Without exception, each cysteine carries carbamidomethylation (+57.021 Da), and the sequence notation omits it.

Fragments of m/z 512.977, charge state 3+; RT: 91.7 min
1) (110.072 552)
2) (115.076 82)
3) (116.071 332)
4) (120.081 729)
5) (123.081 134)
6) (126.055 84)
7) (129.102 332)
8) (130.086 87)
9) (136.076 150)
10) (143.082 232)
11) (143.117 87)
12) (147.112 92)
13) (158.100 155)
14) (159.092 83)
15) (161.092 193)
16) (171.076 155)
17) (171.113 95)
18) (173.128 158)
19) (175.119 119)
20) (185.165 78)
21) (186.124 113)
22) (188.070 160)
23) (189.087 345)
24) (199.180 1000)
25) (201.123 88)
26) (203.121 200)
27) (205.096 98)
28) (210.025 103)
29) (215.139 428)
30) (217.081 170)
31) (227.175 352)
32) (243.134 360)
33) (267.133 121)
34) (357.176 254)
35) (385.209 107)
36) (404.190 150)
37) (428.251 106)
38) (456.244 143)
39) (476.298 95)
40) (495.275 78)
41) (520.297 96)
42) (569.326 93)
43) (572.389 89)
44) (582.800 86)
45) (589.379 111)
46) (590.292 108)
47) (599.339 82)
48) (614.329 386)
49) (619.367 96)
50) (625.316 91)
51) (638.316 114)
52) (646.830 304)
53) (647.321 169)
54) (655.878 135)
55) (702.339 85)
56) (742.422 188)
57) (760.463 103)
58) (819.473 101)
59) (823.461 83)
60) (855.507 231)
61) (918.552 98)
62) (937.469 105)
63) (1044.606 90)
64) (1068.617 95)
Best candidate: ILLENVLKPLHFT - 99%
PTMs: none | Formula: C74H121N17O18 | Matched intensity: 39% | From protein: Ubiquitin-protein ligase E3C (UBE3C, Q15386) | Location: 236-248 | Species: Homo sapiens | Measured neutral mass: 1535.909 Da
Fragment matches:
267.13  y2
404.19  y3
614.33  y5
742.42  y6
855.51  y7
1068.62  y9
599.34  y10^2
655.88  y11^2
227.18  b2
199.18  a2
357.18  internal LEN
456.24  internal LENV
476.30  internal KPLH
110.07  H immonium
120.08  F immonium

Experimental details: Taxonomy: Homo sapiens. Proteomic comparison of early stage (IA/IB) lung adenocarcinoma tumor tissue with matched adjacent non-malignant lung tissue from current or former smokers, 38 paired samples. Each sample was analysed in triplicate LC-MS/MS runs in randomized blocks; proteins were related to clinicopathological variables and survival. Sample conditions: material: lung tissue; clinical group: adjacent non-malignant lung tissue; method: nanoLC-MS/MS, Q Exactive Plus, data-dependent, label-free. The experiment used HCD for fragmentation.